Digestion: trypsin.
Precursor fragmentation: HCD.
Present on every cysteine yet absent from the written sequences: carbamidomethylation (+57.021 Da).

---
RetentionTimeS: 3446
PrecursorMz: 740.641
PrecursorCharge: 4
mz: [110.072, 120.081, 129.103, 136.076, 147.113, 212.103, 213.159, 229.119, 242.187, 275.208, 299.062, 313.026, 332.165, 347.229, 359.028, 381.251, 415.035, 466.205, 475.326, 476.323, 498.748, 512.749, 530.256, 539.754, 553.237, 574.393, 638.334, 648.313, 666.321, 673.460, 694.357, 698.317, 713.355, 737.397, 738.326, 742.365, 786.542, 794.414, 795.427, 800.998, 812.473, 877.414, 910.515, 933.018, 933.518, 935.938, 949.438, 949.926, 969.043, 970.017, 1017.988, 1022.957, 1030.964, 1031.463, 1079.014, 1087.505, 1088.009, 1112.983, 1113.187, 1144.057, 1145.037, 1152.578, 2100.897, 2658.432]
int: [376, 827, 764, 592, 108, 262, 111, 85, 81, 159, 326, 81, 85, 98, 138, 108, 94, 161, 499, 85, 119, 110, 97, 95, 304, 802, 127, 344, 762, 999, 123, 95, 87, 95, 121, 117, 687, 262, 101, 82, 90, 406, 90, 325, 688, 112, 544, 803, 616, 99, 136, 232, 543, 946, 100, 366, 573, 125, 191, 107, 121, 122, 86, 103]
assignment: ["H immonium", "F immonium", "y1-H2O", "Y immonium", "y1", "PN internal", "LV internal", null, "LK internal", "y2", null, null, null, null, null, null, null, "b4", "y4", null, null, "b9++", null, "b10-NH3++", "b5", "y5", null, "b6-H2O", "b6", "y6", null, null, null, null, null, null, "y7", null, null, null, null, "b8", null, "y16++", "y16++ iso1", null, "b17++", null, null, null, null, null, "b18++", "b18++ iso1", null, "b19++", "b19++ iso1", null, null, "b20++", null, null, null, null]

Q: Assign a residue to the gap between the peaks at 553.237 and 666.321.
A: The separation is 113.084, consistent with leucine or isoleucine (L/I) at residue mass 113.084.

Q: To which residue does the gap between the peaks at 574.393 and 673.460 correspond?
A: For a gap of 99.067, the match is valine (V), with residue mass 99.068.

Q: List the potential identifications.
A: AQEHSLPNFAGGQHFFEYLLVVSLKK
Probability: 99%

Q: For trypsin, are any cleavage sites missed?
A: The enzyme failed to cut after K25, giving a count of 1.

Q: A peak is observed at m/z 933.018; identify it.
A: The m/z 933.018 peak is y16++, meaning the last 16 residues (GGQHFFEYLLVVSLKK), charge 2+.

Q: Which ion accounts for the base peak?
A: Assignment for m/z 673.460: y6, i.e. the last 6 residues (VVSLKK), charge 1+.

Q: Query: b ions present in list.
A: b4, b5, b6, b8, b9, b17, b18, b19 and b20.